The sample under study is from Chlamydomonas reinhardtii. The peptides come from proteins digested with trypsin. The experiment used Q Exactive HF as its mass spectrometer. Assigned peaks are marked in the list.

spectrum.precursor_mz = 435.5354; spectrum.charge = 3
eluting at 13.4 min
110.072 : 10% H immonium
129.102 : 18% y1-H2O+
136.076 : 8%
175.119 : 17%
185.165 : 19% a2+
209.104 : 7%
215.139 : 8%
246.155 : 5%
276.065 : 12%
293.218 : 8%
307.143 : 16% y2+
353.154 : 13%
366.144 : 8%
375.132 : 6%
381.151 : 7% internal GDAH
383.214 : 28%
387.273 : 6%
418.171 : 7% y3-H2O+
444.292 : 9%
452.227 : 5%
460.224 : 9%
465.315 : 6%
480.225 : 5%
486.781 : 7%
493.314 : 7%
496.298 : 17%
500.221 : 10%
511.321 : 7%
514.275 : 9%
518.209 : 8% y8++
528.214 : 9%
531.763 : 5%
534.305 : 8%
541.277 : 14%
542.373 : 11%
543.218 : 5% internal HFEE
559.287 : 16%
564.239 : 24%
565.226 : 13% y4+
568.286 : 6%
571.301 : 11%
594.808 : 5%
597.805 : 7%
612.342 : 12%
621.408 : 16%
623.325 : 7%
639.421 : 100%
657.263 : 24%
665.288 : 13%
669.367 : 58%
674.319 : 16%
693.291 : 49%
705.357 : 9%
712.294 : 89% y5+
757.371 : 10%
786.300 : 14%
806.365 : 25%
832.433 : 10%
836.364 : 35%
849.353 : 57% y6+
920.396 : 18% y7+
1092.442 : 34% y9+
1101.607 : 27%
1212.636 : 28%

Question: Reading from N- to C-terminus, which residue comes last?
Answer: Lysine (K).

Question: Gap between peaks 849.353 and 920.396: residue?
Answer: A gap of 71.043 fits alanine (A), residue mass 71.037.

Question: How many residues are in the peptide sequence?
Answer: Residues: 11.

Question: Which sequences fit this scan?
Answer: LVGDAHFEEC[Carbamidomethyl]K
ID confidence: 0.99

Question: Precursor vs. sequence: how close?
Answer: Calculated m/z: 435.5362; error: -1.8 ppm.

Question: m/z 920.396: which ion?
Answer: The identity of the m/z 920.396 peak is y7+: the last 7 residues (AHFEECK), charge 1+.

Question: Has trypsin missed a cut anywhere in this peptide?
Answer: No, none.